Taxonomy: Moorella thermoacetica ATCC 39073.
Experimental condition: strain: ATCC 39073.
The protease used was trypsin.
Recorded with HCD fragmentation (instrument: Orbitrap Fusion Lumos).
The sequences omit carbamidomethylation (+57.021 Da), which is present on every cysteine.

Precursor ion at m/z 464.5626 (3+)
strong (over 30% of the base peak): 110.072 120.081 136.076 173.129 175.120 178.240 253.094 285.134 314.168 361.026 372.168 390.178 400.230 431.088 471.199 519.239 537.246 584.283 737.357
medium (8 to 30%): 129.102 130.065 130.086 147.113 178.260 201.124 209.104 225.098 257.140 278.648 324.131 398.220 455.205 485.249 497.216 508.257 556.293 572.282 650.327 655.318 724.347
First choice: FAHDLASLFHSF, near certain, 99%
Modified residues: none
Chemical formula: C67H90N16O17
Calculated mass: 1390.6670 Da
Precursor error: -0.7 ppm
Taxon: Moorella thermoacetica
Precursor neutral mass: 1390.666 Da
Peaks accounted for:
- 390.178: y3
- 537.246: y4
- 650.327: y5
- 737.357: y6
- 471.199: b4
- 584.283: b5
- 655.318: b6
- 372.168: y3-H2O
- 519.239: y4-H2O
- 724.347: b7-H2O
- 173.129: int(SL-CO)
- 201.124: int(SL)
- 209.104: int(AH)
- 225.098: int(HS)
- 253.094: int(HD)
- 257.140: int(FH-CO)
- 285.134: int(FH)
- 324.131: int(AHD)
- 398.220: int(LFH)
- 485.249: int(SLFH)
- 110.072: imm. H
- 120.081: imm. F